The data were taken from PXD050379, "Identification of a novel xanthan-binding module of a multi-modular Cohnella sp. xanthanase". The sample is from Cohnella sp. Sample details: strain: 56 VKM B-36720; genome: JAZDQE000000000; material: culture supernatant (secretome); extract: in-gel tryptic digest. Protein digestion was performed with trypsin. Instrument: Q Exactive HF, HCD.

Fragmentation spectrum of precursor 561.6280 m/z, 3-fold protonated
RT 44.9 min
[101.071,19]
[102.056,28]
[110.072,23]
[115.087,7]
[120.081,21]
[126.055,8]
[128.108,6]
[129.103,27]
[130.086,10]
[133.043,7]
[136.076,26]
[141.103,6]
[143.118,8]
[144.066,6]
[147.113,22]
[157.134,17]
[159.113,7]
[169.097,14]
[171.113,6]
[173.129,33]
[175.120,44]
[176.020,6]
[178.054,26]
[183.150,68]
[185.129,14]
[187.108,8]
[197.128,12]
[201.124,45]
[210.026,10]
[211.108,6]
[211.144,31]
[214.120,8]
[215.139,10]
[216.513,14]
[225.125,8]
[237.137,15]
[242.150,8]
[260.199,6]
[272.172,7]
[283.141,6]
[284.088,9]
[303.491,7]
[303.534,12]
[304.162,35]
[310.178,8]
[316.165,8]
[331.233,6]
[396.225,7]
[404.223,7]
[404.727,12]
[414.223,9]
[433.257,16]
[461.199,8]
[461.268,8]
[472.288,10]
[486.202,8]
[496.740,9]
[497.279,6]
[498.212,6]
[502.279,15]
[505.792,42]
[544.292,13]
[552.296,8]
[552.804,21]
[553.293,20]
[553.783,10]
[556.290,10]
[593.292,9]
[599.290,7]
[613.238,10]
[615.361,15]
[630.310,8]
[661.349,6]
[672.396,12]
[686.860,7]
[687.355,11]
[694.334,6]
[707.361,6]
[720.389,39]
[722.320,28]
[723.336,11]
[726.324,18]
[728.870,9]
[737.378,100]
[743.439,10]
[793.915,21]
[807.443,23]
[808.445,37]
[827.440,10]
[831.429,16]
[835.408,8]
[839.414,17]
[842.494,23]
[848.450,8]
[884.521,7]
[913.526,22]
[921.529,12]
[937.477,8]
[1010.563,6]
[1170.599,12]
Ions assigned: 147.113 -> y(1) +K | 260.199 -> y(2) +L | 331.233 -> y(3) +A | 720.389 -> y(6) +PYE | 848.450 -> y(7) +Q | 237.137 -> b(2) +HV | 433.257 -> b(4) +PV | 593.292 -> b(5) +C[Carbamidomethyl] | 722.320 -> b(6) +E | 835.408 -> b(7) +I | 129.103 -> y(1)-H2O | 130.086 -> y(1)-NH3 | 831.429 -> y(7)-NH3 | 694.334 -> a(6) | 101.071 -> Imm-Q | 102.056 -> Imm-E | 110.072 -> Imm-H | 133.043 -> Imm-C(cam) | 136.076 -> Imm-Y
Likeliest peptide: HVPVC[Carbamidomethyl]EIQPYEALK [99%]
Monoisotopic mass: 1681.8498 Da; Matched intensity: 21%; Backbone bonds with an ion: 9 of 13; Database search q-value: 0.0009; Source protein: SDR family NAD(P)-dependent oxidoreductase (KB449_05485, A0ABT6TC39); Measured neutral mass: 1681.862 Da